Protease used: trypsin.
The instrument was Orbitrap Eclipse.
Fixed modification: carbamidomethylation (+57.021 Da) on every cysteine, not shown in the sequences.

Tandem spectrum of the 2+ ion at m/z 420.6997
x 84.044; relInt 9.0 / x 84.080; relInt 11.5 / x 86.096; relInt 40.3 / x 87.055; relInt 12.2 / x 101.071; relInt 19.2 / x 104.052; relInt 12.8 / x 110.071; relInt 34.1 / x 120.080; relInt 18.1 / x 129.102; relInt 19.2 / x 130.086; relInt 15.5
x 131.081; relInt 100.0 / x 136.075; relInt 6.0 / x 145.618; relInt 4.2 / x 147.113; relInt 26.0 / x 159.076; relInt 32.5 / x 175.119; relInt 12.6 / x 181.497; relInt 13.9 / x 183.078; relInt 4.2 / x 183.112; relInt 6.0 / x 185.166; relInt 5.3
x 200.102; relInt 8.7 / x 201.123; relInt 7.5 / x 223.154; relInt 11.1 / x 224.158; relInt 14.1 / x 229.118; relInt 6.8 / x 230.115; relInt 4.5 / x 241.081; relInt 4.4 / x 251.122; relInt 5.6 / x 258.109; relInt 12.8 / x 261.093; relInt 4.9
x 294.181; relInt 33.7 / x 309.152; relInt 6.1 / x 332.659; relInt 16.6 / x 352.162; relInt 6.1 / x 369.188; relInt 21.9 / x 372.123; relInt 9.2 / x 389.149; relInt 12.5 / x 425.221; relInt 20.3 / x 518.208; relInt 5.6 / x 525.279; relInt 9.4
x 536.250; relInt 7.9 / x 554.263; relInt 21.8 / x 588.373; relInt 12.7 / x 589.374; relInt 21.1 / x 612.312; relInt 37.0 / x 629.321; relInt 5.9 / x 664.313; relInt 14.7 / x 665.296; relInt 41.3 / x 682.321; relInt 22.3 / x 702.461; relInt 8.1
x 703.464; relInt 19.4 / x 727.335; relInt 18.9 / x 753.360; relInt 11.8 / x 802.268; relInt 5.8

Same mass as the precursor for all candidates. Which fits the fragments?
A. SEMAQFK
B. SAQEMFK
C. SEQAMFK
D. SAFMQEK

Candidate B. b and y ions that find a matching peak: 3 for A, 7 for B, 4 for C and 4 for D.

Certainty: firm, 99%
Matched peaks: a2 at 131.081; y5-NH3 at 665.296; y2 at 294.181; b2 at 159.076; y1 at 147.113; y5 at 682.321; y4 at 554.263; y3 at 425.221; Imm-Q at 101.071; y1-H2O at 129.102; Imm-F at 120.080; y5-H2O++ at 332.659; y1-NH3 at 130.086; y5-H2O at 664.313; int QE at 258.109; Imm-M at 104.052; int QEM at 389.149; y6 at 753.360; Imm-K-NH3 at 84.080; Imm-E-H2O at 84.044; int AQ at 200.102; y4-H2O at 536.250; int QE-CO at 230.115